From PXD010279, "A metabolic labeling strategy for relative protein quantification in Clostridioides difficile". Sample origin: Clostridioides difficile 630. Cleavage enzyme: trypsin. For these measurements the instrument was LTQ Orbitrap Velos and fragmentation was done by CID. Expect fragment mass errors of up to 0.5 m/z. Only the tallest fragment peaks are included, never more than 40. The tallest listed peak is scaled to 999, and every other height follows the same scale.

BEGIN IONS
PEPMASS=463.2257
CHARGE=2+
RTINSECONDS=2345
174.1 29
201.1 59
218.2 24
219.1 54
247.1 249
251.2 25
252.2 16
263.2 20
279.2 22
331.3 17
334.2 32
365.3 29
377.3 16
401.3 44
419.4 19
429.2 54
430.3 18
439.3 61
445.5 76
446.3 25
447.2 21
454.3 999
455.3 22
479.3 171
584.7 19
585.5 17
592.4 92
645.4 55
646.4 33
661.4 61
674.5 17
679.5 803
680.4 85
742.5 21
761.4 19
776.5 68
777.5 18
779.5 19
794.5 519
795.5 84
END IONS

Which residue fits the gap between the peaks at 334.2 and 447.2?
The two peaks differ by 113.0; this matches leucine or isoleucine (L/I), residue mass 113.1.

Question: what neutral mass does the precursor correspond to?
It comes to 924.437 Da, via (m/z − 1.00728) × 2.

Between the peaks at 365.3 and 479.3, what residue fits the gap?
With a residue mass of 114.0, asparagine (N) matches the gap of 114.0.

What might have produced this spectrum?
MDSINFAK
Assignment confidence: almost certain, 99%

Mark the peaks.
| m/z | ion |
|---|---|
| 201.1 | y2-NH3 |
| 218.2 | y2 |
| 219.1 | a2 |
| 247.1 | b2 |
| 334.2 | b3 |
| 365.3 | y3 |
| 429.2 | b4-H2O |
| 447.2 | b4 |
| 454.3 | precursor-H2O^2 |
| 479.3 | y4 |
| 592.4 | y5 |
| 661.4 | y6-H2O |
| 679.5 | y6 |
| 680.4 | y6 isotope |
| 761.4 | b7-H2O |
| 776.5 | y7-H2O |
| 794.5 | y7 |
| 795.5 | y7 isotope |